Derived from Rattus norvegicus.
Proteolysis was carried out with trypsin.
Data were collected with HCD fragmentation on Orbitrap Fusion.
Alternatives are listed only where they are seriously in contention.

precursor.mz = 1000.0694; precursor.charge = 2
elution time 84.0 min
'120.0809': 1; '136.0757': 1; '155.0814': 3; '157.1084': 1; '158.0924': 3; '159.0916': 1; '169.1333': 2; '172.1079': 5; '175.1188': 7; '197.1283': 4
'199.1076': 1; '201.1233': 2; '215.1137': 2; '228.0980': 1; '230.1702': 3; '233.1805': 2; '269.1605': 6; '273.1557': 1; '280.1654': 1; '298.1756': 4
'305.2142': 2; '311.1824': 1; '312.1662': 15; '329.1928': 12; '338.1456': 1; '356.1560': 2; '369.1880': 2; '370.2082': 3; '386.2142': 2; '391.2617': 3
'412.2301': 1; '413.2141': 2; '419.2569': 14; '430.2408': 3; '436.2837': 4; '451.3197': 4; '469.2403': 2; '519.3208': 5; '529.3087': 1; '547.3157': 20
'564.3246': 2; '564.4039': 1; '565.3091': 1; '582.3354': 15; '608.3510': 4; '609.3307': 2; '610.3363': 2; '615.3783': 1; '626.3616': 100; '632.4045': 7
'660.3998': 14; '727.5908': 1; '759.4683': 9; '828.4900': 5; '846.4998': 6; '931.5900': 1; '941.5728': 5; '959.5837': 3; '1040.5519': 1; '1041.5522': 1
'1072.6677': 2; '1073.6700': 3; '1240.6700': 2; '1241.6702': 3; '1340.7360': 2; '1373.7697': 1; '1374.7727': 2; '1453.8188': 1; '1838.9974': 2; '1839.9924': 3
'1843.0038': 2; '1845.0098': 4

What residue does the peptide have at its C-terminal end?
Residue: arginine (R).

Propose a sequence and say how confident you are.
[TMTpro]-NQIVSLLWDPVTPGR
How sure: 99%

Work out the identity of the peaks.
175.1188: y1 | 329.1928: y3 | 430.2408: y4 | 529.3087: y5 | 626.3616: y6 | 1040.5519: y9 | 1240.6700: y11 | 419.2569: b1 | 547.3157: b2 | 660.3998: b3 | 759.4683: b4 | 846.4998: b5 | 959.5837: b6 | 1072.6677: b7 | 1373.7697: b9 | 157.1084: y1-18 | 158.0924: y1-17 | 215.1137: y2-17 | 311.1824: y3-18 | 312.1662: y3-17 | 412.2301: y4-18 | 413.2141: y4-17 | 608.3510: y6-18 | 609.3307: y6-17 | 828.4900: b5-18 | 941.5728: b6-18 | 391.2617: a1 | 519.3208: a2 | 632.4045: a3 | 931.5900: a6 | 155.0814: int PG | 169.1333: int PV-28 | 197.1283: int PV | 199.1076: int TP | 201.1233: int SL | 280.1654: int PVT-18 | 298.1756: int PVT | 159.0916: imm. W | 305.2142: intact tag | 1041.5522: y9 isotope

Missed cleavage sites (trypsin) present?
No missed sites.